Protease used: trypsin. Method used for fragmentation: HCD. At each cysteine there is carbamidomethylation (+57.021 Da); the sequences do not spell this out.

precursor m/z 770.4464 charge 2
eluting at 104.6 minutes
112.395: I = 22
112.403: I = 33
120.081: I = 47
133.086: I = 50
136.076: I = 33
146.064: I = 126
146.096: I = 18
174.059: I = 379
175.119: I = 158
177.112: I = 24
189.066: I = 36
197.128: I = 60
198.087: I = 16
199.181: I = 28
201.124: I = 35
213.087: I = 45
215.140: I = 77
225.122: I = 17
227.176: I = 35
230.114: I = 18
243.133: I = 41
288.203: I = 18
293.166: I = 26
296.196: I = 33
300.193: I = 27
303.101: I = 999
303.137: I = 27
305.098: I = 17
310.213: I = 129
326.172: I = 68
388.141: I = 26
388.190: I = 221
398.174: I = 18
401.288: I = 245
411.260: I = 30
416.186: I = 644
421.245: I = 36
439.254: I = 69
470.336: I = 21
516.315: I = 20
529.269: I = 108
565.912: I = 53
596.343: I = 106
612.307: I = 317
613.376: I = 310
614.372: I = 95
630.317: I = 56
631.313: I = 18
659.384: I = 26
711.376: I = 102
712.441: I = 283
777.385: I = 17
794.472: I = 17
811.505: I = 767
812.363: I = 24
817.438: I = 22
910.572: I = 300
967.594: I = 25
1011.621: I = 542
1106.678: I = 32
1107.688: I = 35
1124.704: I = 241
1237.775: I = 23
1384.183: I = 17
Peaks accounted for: 146.064 is a1, 174.059 is b1, 175.119 is y1, 197.128 is int. VP, 199.181 is int. IL-CO, 201.124 is int. TV, 213.087 is int. PD, 215.140 is int. LT, 225.122 is int. EI-H2O, 227.176 is int. IL, 243.133 is int. EI, 288.203 is y2, 296.196 is int. VVP, 300.193 is int. TVV, 303.101 is b2, 326.172 is int. PDL, 388.190 is a3, 398.174 is b3-H2O, 401.288 is y3, 416.186 is b3, 439.254 is int. PDLI, 516.315 is y4, 529.269 is b4, 596.343 is y5-NH3, 612.307 is b5-H2O, 630.317 is b5, 711.376 is b6-H2O, 712.441 is y6, 794.472 is y7-NH3, 811.505 is y7, 910.572 is y8, 1011.621 is y9, 1107.688 is y10-NH3, 1124.704 is y10
Top hit: [Acetyl]-MEILTVVVPDLIR [0.99]
Elemental formula: C70H122N16O20S
Calculated mass: 1538.8742 Da
Mass error: +2.6 ppm
Matched intensity: 83%
Precursor neutral mass: 1538.878 Da